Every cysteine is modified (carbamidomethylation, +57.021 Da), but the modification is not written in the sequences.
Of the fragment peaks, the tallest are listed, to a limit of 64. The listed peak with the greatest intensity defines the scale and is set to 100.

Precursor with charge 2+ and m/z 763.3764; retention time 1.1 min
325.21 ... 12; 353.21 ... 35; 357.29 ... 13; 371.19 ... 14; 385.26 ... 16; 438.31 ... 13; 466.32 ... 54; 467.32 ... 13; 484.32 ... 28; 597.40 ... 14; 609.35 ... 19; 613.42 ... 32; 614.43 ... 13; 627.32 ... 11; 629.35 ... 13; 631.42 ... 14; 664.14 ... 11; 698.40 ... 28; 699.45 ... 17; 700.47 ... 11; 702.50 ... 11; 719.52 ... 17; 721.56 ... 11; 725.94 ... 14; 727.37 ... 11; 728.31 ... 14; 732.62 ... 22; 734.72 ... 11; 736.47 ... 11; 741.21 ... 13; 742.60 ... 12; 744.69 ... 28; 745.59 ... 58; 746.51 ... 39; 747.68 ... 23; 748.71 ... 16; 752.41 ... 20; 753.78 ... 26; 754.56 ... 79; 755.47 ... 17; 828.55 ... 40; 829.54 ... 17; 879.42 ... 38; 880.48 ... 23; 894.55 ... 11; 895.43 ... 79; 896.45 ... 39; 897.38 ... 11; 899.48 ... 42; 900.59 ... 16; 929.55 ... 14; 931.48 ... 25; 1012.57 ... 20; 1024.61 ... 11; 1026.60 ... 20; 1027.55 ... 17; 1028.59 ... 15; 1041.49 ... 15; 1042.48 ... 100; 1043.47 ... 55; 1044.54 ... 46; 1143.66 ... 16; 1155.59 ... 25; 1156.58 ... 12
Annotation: y(7) (895.43); y(8) +F (1042.48); y(9) +I (1155.59); b(3) +EQI (371.19); b(4) +I (484.32); b(5) +F (631.42); b(3)-H2O (353.21); b(4)-H2O (466.32); b(5)-H2O (613.42); b(6)-NH3 (727.37); p-H2O^2 (754.56); y(7) 13C (896.45); y(8) 13C (1043.47); y(9) 13C (1156.58)
Sequence: EQIIFP(+15.99)EIDYDK, probability 40% / none of these, probability 60%
Observed mass: 1524.738 Da

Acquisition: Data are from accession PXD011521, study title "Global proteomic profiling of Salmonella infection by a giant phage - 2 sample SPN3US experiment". For digestion, trypsin was used. The mass spectrometer used for acquisition was LTQ Orbitrap Velos. Fragment masses are of low resolution, good to about 0.5 m/z.